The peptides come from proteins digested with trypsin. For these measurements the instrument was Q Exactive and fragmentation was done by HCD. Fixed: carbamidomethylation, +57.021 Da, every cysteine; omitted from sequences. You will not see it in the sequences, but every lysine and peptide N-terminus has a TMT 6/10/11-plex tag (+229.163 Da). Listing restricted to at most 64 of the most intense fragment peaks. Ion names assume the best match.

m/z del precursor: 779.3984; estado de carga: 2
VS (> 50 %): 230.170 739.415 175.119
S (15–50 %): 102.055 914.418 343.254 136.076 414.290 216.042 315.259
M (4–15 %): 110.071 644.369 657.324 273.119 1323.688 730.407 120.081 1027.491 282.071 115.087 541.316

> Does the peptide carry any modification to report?
Yes. To be listed: phosphorylation on Y3.

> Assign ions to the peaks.
* 175.119 = y1
* 644.369 = y5
* 343.254 = b1
* 414.290 = b2
* 657.324 = b3
* 914.418 = b5
* 1027.491 = b6
* 273.119 = y2-17
* 315.259 = a1
* 730.407 = precursor-98^2+
* 102.055 = imm(E)
* 136.076 = imm(Y)
* 216.042 = imm(Y(ph))
* 230.170 = tag ion

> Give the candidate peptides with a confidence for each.
LAY(+79.97)QELQIDR (99%)

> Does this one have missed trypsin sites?
It has none.

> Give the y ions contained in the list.
y1 and y5.

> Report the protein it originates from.
ADP-ribosylation factor GTPase-activating protein 2 (ARFGAP2, Q8N6H7), residues 276 to 285.

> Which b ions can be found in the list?
b1, b2, b3, b5 and b6.